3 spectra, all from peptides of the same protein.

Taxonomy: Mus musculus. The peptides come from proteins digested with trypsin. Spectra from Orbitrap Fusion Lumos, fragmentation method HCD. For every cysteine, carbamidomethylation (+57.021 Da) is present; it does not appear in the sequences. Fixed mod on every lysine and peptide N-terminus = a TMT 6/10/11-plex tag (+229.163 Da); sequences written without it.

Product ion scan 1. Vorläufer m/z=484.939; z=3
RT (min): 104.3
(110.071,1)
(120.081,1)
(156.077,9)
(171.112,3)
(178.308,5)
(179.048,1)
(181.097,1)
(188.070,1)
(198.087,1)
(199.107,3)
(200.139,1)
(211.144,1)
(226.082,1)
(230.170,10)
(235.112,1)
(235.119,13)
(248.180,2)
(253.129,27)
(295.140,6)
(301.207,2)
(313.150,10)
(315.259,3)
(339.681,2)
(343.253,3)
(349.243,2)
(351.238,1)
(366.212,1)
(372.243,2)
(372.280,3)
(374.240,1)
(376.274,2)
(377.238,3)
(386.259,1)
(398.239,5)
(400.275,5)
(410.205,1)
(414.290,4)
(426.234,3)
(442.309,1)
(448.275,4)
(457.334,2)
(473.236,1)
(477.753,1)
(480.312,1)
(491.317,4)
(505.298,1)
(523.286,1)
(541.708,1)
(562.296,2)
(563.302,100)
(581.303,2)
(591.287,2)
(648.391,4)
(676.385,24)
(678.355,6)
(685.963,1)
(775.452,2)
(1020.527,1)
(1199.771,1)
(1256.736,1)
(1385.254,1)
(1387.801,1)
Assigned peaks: 156.08 y(1); 253.13 y(2); 366.21 y(3); 581.30 y(5); 678.36 y(6); 339.68 y(6)^2+; 377.24 b(1); 448.28 b(2); 563.30 b(3); 676.39 b(4); 775.45 b(5); 235.12 y(2)-H2O; 349.24 a(1); 648.39 a(4); 171.11 internal-PT-CO; 181.10 internal-PT-H2O; 199.11 internal-PT; 211.14 internal-LP; 295.14 internal-PTN-H2O; 313.15 internal-PTN; 426.23 internal-PTNL; 523.29 internal-PTNLP; 110.07 Imm-H; 120.08 Imm-F; 230.17 tag ion
Match: FADIVPTNLPH (prob. 0.99)

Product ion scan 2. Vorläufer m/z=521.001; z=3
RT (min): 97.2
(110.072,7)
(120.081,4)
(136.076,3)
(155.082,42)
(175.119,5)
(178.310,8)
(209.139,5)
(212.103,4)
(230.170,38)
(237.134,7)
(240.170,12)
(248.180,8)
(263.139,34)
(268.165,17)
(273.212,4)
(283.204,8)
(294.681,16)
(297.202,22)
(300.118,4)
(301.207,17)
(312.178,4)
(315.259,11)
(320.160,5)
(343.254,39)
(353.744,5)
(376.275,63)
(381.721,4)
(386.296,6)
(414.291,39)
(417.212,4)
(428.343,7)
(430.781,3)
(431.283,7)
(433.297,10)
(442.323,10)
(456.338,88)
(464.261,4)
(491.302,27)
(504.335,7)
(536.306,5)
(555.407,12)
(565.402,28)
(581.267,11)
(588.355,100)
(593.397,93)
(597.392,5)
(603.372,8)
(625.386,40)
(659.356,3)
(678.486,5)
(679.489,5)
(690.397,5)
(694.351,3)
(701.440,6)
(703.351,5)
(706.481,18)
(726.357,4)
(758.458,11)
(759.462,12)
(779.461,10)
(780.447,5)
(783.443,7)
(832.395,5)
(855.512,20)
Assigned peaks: 376.28 y(1); 491.30 y(2); 588.36 y(3); 294.68 y(3)^2+; 701.44 y(4); 758.46 y(5); 855.51 y(6); 343.25 b(1); 456.34 b(2); 593.40 b(3); 297.20 b(3)^2+; 706.48 b(4); 353.74 b(4)^2+; 430.78 b(6)^2+; 315.26 a(1); 428.34 a(2); 565.40 a(3); 678.49 a(4); 155.08 internal-PG; 268.17 internal-IPG; 110.07 Imm-H; 230.17 tag ion
Match: LLHIPGLPDK (prob. 0.99)

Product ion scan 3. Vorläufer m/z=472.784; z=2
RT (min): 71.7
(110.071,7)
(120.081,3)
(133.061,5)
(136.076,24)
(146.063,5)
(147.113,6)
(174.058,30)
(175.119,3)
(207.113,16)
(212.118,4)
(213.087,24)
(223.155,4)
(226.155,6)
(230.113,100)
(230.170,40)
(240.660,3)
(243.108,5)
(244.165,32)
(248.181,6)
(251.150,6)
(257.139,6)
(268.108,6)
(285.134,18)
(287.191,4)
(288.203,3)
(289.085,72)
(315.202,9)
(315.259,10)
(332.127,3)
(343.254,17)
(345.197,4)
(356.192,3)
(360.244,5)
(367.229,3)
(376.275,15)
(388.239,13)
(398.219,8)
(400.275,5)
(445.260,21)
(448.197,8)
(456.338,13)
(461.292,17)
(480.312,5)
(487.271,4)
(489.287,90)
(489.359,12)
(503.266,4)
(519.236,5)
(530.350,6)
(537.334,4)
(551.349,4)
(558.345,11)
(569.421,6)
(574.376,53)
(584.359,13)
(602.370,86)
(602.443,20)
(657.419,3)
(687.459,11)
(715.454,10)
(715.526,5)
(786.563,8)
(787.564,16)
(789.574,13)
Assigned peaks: 133.06 y(1); 230.11 y(2); 287.19 b(1); 388.24 b(2); 489.29 b(3); 602.37 b(4); 715.45 b(5); 213.09 y(2)-NH3; 584.36 b(4)-H2O; 360.24 a(2); 461.29 a(3); 574.38 a(4); 687.46 a(5); 230.17 tag ion
Match: GTTLIPN (prob. 0.95)

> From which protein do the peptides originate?
Cytochrome P450 2D26 (Cyp2d26, Q8CIM7).

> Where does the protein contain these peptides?
LLHIPGLPDK (233-242), FADIVPTNLPH (369-379), GTTLIPN (395-401).

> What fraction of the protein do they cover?
28/500 residues (6%).